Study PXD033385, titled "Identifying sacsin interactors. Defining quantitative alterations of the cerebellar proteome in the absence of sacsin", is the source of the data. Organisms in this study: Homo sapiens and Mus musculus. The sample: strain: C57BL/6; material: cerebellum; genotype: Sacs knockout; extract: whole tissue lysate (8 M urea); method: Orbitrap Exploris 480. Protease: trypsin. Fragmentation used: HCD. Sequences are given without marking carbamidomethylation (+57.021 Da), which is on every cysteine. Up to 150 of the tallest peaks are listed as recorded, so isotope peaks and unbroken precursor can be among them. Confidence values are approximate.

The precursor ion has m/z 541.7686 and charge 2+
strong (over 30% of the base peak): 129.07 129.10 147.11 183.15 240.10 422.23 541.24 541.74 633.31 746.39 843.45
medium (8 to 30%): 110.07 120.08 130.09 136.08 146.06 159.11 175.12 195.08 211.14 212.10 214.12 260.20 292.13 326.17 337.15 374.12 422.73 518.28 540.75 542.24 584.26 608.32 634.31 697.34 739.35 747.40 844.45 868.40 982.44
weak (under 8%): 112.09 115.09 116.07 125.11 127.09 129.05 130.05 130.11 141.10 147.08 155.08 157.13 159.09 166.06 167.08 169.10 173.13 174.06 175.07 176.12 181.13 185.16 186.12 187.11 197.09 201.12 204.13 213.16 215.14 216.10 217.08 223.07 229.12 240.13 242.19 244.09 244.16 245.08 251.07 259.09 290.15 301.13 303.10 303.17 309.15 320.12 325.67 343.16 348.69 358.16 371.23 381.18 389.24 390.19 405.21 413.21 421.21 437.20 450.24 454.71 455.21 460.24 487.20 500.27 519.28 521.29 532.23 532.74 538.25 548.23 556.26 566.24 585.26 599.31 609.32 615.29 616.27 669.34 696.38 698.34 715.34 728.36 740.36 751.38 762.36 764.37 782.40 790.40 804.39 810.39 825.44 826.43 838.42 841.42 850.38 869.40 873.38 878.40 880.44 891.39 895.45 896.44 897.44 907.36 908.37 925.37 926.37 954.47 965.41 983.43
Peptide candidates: {"(pyro)-EQPLDEELK": "75%"}
Marked peaks:
y1	147.11
y2	260.20
y3	389.24
y4	518.28
y5	633.31
y6	746.39
y7	843.45
y7(2+)	422.23
b2	240.10
b3	337.15
y1-H2O	129.10
y1-NH3	130.09
y2-H2O	242.19
y3-H2O	371.23
y4-H2O	500.27
y7-H2O	825.44
y7-NH3	826.43
y8-NH3	954.47
b2-NH3	223.07
b3-NH3	320.12
b5-NH3	548.23
a2	212.10
a3	309.15
internal PL-CO	183.15
internal LD-CO	201.12
internal PL	211.14
internal DE-CO	217.08
internal LD	229.12
internal DE	245.08
internal EE	259.09
internal PLD	326.17
internal DEE	374.12
internal PLDE	455.21
internal LDEE	487.20
internal PLDEE	584.26
internal PLDEEL	697.34
y1-H2O+i	130.11
y7(2+)+i	422.73
internal PLDEE+i	585.26
y5+i	634.31
y6+i	747.40
y7+i	844.45